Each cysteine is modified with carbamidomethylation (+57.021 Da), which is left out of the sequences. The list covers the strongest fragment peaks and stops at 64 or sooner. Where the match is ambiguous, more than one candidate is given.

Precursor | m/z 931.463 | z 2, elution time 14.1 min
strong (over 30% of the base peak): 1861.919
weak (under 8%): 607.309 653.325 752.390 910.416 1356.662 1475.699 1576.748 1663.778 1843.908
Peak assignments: 607.309 y5; 910.416 y8; 1475.699 y13; 1576.748 y14; 1663.778 y15; 653.325 b6; 752.390 b7; 1356.662 b13; 1861.919 precursor
Assignment: VVSTHEVTVSTDTMLDK
Conf.: 0.90
Runners-up: nothing close
Formula: C78H132N20O30S | Explained intensity: 98% | Cleavages seen: 8 of 16 | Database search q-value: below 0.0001 | Protein: DJ-1 family protein (Amuc_0946, B2UQP3) | Location: 41-57 | Species: Akkermansia muciniphila | Precursor neutral mass: 1860.911 Da | Residues whose order the peaks leave open: H5-E6, T8-V9, S10-D12, M14-K17

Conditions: Sample organism: Akkermansia muciniphila ATCC BAA-835. Sample conditions: strain: ATCC BAA-835; treatment: monoculture; medium: BHI base medium; material: cell pellet; time: 24 h. The proteins were cleaved with trypsin. The data come from timsTOF Pro.